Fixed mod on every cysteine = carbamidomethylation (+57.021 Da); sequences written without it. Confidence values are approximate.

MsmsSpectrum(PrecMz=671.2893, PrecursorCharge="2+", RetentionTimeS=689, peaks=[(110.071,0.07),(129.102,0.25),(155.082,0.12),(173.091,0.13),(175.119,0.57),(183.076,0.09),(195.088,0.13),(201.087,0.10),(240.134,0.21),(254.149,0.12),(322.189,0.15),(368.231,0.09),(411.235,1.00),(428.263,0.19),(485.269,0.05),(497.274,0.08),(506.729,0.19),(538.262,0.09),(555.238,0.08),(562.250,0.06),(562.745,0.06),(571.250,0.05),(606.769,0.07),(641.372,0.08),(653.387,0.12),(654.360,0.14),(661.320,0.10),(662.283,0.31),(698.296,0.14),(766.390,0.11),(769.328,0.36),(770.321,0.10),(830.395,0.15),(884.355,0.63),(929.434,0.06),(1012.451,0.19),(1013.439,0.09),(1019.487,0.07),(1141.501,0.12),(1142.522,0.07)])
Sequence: EAEKDACSEFR
Certainty: very strong
Mods: only the fixed ones
Calculated monoisotopic mass: 1340.5667 Da
Precursor error: -2.0 ppm
Bond coverage: 9 of 10
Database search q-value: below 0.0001
Source protein: SPINK5 protein (SPINK5, A6QQG1)
Position in protein: 632-642
Organism: Bos taurus
Measured neutral mass: 1340.564 Da
Peak assignments: a2+ 173.091; y1+ 175.119; b2-H2O+ 183.076; b2+ 201.087; y2+ 322.189; y8++ 506.729; y4+ 538.262; b5-H2O+ 555.238; y9-H2O++ 562.250; y9++ 571.250; y10++ 606.769; parent-H2O++ 662.283; y5+ 698.296; y6+ 769.328; y7+ 884.355; y8+ 1012.451; y9+ 1141.501

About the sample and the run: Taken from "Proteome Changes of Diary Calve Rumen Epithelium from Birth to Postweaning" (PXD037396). The sample under study is from Bos taurus. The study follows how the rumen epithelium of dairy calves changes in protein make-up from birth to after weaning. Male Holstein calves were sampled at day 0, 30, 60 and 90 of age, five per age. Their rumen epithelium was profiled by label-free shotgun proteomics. Experimental condition: strain: Holstein; material: rumen epithelium. Enzyme: trypsin. Fragment spectra were generated by HCD and measured on Q Exactive HF.